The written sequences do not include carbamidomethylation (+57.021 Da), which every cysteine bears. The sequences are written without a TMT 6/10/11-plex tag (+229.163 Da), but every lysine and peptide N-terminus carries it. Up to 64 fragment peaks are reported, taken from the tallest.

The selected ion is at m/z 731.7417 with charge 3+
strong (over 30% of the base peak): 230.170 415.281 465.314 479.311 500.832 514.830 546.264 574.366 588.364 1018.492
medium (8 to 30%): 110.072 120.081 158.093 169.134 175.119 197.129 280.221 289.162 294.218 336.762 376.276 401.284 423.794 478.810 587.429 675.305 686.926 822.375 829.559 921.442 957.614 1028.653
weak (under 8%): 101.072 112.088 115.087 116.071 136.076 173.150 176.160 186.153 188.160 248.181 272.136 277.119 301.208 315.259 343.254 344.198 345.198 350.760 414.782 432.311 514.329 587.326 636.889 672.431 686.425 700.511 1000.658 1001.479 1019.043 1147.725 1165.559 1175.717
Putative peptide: KIEQAFPVFEGAEGGR
Confidence: 0.99
Mods: only the fixed ones
Formula: C94[13C]8H159N23[15N]2O28
Calculated monoisotopic mass: 2192.1995 Da
Share of listed intensity explained: 71%
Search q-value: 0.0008
Observed mass: 2192.203 Da
Peaks accounted for: 175.119 is y1 | 289.162 is y3 | 546.264 is y6 | 675.305 is y7 | 822.375 is y8 | 921.442 is y9 | 1018.492 is y10 | 1165.559 is y11 | 587.429 is b1 | 294.218 is b1^2 | 700.511 is b2 | 350.760 is b2^2 | 829.559 is b3 | 415.281 is b3^2 | 957.614 is b4 | 479.311 is b4^2 | 1028.653 is b5 | 514.830 is b5^2 | 1175.717 is b6 | 588.364 is b6^2 | 636.889 is b7^2 | 686.425 is b8^2 | 158.093 is y1-NH3 | 272.136 is y3-NH3 | 1000.658 is a5 | 1147.725 is a6 | 169.134 is int. PV-CO | 197.129 is int. PV | 277.119 is int. FE | 344.198 is int. FPV | 101.072 is immonium Q | 112.088 is immonium R-NH3 | 120.081 is immonium F | 230.170 is cleaved tag | 686.926 is b8^2+i

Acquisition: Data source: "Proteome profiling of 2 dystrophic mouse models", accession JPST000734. Sample origin: Mus musculus. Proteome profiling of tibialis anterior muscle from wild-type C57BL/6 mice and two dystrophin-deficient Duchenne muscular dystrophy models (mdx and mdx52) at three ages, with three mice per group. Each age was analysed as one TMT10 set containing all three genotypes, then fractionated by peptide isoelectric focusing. Sample details: strain: C57BL/6 background; material: tibialis anterior muscle; health: mixed: healthy and Duchenne muscular dystrophy models; time: 16 weeks of age; multiplexed genotypes: wild type, mdx, mdx52 (3 mice each); fraction: IEF fraction 71. Proteolysis was carried out with trypsin. Fragmentation by HCD; spectra measured on Q Exactive.